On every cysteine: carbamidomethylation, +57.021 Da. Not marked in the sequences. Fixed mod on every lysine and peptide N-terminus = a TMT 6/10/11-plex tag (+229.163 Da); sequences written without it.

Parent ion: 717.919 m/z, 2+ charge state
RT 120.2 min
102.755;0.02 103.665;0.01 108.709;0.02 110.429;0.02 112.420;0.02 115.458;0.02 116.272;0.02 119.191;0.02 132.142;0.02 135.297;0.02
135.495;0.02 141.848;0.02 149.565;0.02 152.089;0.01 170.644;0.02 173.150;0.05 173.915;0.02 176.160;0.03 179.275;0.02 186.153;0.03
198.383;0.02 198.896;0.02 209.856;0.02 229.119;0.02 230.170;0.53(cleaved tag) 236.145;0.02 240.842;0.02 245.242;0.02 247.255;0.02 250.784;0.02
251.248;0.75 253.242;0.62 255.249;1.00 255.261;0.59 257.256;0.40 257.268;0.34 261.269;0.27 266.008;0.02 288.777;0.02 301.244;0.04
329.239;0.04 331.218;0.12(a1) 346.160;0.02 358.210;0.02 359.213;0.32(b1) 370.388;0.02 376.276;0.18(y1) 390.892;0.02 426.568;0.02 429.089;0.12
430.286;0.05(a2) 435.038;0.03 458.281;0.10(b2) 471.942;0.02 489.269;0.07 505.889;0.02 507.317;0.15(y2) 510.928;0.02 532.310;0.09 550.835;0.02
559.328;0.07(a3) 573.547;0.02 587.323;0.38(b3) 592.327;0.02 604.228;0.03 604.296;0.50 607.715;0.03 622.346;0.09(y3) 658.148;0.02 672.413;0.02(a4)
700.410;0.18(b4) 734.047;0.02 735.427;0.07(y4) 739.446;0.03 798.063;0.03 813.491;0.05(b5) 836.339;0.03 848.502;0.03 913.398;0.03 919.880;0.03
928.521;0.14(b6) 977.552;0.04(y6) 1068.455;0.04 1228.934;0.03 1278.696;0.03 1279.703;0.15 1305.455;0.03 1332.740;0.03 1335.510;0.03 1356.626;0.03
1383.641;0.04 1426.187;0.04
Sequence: EVEIIDMK
Chance of being right: 0.99
PTMs: only the fixed ones; Molecular formula: C58[13C]8H113N11[15N]2O19S; Calculated monoisotopic mass: 1433.8205 Da; Intensity explained: 28%; Bonds covered: 7 of 7; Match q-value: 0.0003

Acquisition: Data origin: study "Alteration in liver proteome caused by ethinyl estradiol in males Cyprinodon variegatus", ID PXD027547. Origin (species): Cyprinodon variegatus. Peptides were produced with trypsin as the protease. The data come from LTQ Orbitrap Elite.